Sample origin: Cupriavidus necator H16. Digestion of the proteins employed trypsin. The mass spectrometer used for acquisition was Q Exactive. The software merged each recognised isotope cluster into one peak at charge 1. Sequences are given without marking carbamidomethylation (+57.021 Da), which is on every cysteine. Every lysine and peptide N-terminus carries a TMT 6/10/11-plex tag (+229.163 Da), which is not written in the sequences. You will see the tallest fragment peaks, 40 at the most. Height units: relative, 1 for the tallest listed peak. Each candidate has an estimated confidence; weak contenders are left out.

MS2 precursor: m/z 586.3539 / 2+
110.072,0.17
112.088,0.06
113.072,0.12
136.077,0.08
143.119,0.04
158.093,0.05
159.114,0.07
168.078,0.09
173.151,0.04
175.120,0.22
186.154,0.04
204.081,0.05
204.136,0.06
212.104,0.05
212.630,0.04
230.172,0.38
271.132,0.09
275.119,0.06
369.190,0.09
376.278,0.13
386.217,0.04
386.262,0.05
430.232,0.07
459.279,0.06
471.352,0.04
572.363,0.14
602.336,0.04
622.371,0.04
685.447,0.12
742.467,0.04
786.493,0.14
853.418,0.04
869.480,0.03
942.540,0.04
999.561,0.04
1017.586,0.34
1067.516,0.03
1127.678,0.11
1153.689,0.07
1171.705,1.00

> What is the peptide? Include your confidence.
GATLITPNR 98%

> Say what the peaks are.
{"R-17 immonium": 112.088, "y1-17": 158.093, "y1": 175.120, "cleaved tag": 230.172, "y3-17": 369.190, "y3": 386.217, "b3": 459.279, "b4": 572.363, "b5": 685.447, "b6": 786.493, "p": 1171.705}

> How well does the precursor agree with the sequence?
m/z (calc) = 586.3535; error = +0.8 ppm.

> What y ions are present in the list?
y1 and y3.

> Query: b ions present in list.
b3, b4, b5 and b6.

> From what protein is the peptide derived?
D-beta-D-heptose 7-phophosphate kinase (hldA, Q0KDH1), residues 191 to 199.